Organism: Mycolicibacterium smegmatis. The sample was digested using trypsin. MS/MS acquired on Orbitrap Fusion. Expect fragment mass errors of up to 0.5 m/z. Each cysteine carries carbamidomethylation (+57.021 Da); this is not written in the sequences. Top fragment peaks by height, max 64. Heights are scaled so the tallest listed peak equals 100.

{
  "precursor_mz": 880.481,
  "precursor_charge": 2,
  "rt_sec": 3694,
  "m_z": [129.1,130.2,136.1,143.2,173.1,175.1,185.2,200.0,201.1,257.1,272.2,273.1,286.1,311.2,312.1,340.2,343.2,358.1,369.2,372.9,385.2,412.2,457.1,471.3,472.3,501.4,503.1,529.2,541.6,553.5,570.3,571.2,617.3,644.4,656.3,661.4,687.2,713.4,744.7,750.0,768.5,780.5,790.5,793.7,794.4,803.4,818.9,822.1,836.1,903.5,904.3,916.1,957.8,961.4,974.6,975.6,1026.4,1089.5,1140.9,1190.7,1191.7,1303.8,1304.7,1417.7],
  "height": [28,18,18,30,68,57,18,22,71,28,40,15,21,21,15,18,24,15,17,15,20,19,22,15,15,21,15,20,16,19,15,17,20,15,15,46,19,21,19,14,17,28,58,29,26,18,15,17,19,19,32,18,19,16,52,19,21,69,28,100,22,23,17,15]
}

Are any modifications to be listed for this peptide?
No, none to report.

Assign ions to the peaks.
175.1 is y1 +R, 661.4 is y6, 790.5 is y7 +E, 903.5 is y8 +L, 974.6 is y9 +A, 1089.5 is y10 +D, 1190.7 is y11 +T, 1303.8 is y12 +L, 1417.7 is y13 +N, 780.5 is y15++ +AA, 201.1 is b2 +TV, 272.2 is b3 +A, 343.2 is b4 +A, 570.3 is b6 +NL, 644.4 is y6-NH3, 768.5 is b8-H2O, 173.1 is a2, 975.6 is y9 isotope, 1191.7 is y11 isotope, 1304.7 is y12 isotope

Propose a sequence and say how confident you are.
TVAANLTDALEGSTLKR (prob. 99%)

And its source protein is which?
Cytochrome bc1 complex Rieske iron-sulfur subunit (qcrA, I7GD61), residues 176 to 192 (not unique: other genes encoding it, 1).

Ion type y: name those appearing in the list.
y1, y6, y7, y8, y9, y10, y11, y12, y13 and y15.